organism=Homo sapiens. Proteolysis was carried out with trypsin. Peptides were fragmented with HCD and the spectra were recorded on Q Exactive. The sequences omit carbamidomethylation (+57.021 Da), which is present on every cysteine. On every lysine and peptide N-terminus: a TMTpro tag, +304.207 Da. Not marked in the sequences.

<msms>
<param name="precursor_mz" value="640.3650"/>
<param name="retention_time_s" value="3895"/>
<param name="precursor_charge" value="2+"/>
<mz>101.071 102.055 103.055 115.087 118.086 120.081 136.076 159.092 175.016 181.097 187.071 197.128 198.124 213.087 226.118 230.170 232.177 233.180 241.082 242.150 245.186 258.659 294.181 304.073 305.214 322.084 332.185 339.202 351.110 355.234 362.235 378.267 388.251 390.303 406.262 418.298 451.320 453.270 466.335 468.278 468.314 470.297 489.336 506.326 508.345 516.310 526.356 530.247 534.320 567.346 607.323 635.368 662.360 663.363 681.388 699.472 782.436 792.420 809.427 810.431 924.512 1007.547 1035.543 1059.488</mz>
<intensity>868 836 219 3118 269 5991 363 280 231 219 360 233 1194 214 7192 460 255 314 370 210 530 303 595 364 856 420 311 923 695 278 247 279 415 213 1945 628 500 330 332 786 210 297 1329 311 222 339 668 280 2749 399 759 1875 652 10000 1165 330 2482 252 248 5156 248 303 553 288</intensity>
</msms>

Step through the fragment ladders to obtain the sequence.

A neutral mass of 1278.715 Da follows from the precursor at m/z 640.3650 with charge 2+.

Series: b; read from: N-terminus; start: a proton (1.007):
b1 406.262: +405.255 = T with the terminal +304.21
b2 534.320: +128.058 = Q
b3 663.363: +129.043 = E
b4 810.431: +147.068 = F
b6 1035.543: +225.112 = possibly P + Q
Last b -> MH+ - H2O (whole peptide): 226.17 = a mass that would fit L/I + L/I

Partial sequence: TQEF[225.112 Da][226.17 Da].

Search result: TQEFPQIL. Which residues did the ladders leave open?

The gap of 225.112 is PQ, calculated 225.111.
The gap of 226.17 is IL, calculated 226.168.
Calculated mass 1278.714 Da; observed 1278.715 Da.

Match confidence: 95%
Fragment matches: 101.071 (immonium Q) | 102.055 (immonium E) | 120.081 (immonium F) | 198.124 (internal-PQ-CO) | 226.118 (internal-PQ) | 242.150 (internal-QI) | 245.186 (y2) | 305.214 (whole tag) | 339.202 (internal-PQI) | 355.234 (y3-H2O) | 378.267 (a1) | 406.262 (b1) | 453.270 (y4-NH3) | 470.297 (y4) | 506.326 (a2) | 516.310 (b2-H2O) | 534.320 (b2) | 635.368 (a3) | 663.363 (b3) | 782.436 (a4) | 792.420 (b4-H2O) | 810.431 (b4) | 1007.547 (a6) | 1035.543 (b6)